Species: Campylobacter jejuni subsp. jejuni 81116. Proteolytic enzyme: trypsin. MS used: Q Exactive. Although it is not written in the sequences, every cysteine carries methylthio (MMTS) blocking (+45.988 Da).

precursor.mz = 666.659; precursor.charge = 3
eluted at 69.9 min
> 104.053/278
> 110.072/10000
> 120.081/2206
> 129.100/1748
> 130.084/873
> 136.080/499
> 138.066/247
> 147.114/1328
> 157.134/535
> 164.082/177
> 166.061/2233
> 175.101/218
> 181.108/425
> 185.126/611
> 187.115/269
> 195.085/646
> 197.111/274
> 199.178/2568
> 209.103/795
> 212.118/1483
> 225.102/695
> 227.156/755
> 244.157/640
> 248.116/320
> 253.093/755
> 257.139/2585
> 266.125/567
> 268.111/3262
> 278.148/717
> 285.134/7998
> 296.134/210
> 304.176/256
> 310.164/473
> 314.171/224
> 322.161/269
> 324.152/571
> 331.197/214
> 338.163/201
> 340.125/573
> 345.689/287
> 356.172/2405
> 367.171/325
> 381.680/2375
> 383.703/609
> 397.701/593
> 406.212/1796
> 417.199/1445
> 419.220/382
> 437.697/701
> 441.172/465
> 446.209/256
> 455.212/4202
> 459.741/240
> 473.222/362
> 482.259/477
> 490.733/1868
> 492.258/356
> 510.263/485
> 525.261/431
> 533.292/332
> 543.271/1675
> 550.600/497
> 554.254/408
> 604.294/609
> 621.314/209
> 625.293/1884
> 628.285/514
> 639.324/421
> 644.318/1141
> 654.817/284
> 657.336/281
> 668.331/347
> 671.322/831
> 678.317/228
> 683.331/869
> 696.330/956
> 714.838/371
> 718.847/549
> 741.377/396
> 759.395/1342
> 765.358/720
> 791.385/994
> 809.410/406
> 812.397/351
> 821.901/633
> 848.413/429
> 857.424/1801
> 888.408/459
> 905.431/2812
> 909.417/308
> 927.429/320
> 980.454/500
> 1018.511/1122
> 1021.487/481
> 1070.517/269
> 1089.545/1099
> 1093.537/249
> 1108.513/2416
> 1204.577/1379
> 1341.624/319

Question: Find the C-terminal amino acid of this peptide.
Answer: Lysine, symbol K.

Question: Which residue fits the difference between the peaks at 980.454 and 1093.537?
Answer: Spacing 113.083 -> leucine or isoleucine (L/I), residue mass 113.084.

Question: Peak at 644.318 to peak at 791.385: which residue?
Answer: The difference is 147.067, which corresponds to phenylalanine (F), residue mass 147.068.

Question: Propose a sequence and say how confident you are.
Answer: FHALTSHDAINFTHGAMK (confidence 0.99)

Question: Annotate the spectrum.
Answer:
m/z 104.053: Imm-M
m/z 110.072: Imm-H
m/z 120.081: Imm-F
m/z 130.084: y1-NH3
m/z 147.114: y1
m/z 157.134: AL-CO internal
m/z 175.101: y3++
m/z 181.108: HA-CO internal
m/z 185.126: AL internal
m/z 209.103: HA internal
m/z 253.093: HD internal
m/z 257.139: a2
m/z 266.125: HGA internal
m/z 285.134: b2
m/z 296.134: THG internal
m/z 338.163: b3-H2O
m/z 340.125: SHD internal
m/z 356.172: b3
m/z 367.171: THGA internal
m/z 397.701: b7++
m/z 406.212: y4
m/z 441.172: TSHD internal
m/z 446.209: b8-H2O++
m/z 455.212: b8++
m/z 490.733: b9++
m/z 543.271: y5
m/z 604.294: b11++
m/z 639.324: b6-H2O
m/z 644.318: y6
m/z 657.336: b6
m/z 671.322: y12++
m/z 714.838: y13++
m/z 765.358: y14++
m/z 791.385: y7
m/z 821.901: y15++
m/z 848.413: y16-H2O++
m/z 857.424: y16++
m/z 888.408: y8-NH3
m/z 905.431: y8
m/z 909.417: b8
m/z 980.454: b9
m/z 1018.511: y9
m/z 1089.545: y10
m/z 1093.537: b10
m/z 1204.577: y11
m/z 1341.624: y12

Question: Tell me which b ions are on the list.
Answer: b2, b3, b6, b7, b8, b9, b10 and b11.

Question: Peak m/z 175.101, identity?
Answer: m/z 175.101: y3++, the last 3 residues (AMK), charge 2+.

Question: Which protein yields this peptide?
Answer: Fumarate hydratase class II (fumC, O69294), residues 264 to 281.